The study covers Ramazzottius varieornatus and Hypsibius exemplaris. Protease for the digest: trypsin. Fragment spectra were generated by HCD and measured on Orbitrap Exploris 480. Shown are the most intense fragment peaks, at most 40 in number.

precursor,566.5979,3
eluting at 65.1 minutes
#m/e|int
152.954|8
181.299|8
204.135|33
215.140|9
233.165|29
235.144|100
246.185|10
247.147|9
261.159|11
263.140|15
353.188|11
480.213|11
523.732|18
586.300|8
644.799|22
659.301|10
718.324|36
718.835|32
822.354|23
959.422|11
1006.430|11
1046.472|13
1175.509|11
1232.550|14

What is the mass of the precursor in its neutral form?
Computed: 1696.772 Da. Method: (m/z − 1.00728) × 3.

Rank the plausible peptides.
YVFLESHYDNPEGK [almost certain]

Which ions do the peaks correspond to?
204.135: y2
659.301: y6
822.354: y7
959.422: y8
480.213: y8++
1046.472: y9
523.732: y9++
1175.509: y10
644.799: y11++
718.324: y12++
263.140: b2
235.144: a2
233.165: internal FL-CO
247.147: internal VF
261.159: internal FL